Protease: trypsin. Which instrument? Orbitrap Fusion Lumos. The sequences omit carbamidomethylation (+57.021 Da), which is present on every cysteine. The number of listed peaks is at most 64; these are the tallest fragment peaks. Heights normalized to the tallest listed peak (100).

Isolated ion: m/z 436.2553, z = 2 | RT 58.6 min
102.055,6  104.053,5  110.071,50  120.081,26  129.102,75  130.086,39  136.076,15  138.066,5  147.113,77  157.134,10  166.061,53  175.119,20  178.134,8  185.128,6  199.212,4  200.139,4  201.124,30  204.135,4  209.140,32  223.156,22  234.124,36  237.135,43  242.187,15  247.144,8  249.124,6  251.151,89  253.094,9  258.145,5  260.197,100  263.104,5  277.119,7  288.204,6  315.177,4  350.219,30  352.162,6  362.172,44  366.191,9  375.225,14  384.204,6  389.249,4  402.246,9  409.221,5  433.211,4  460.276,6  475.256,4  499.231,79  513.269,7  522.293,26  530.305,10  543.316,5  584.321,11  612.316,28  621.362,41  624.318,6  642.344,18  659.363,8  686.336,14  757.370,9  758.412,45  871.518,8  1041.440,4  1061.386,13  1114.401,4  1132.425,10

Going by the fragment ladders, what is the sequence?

Since the precursor at m/z 436.2553 has charge 2+, its neutral mass is 870.496 Da.

y series, reading in from the C-terminus, initial value water plus a proton (19.018):
y1 147.113: +128.095 = K
y2 260.197: +113.084 = L/I
y3 375.225: +115.028 = D
y4 522.293: +147.068 = F
y5 621.362: +99.069 = V
Subtract the last y ion from the whole peptide (MH+): 250.14 = maybe H + L/I; order not shown

We read the b series from the N-terminus, starting from a proton (1.007):
b2 251.151: +250.144 = maybe H + L/I; order not shown
b3 350.219: +99.068 = V
b5 612.316: +262.097 = maybe D + F, or M + M; order not shown
Taking water and the last b ion from MH+ leaves 241.18 = maybe K + L/I; order not shown

That gives [250.144]VFDLK; these steps do not settle the rest. Read L as L or I.

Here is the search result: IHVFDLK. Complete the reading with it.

IH weighs 250.143, for the gap of 250.144.
Its calculated mass is 870.496 Da, and the precursor gives 870.496.

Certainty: 99%
Ion assignments: 260.20 (y2), 251.15 (b2), 499.23 (HVFD internal), 147.11 (y1), 129.10 (y1-H2O), 110.07 (imm(H)), 362.17 (VFD internal), 237.14 (HV internal), 621.36 (y5), 130.09 (y1-NH3), 209.14 (HV-CO internal), 350.22 (b3), 612.32 (b5), 120.08 (imm(F)), 522.29 (y4), 223.16 (a2), 242.19 (y2-H2O), 375.23 (y3), 584.32 (a5), 247.14 (VF internal), 384.20 (HVF internal), 263.10 (FD internal), 475.26 (VFDL internal)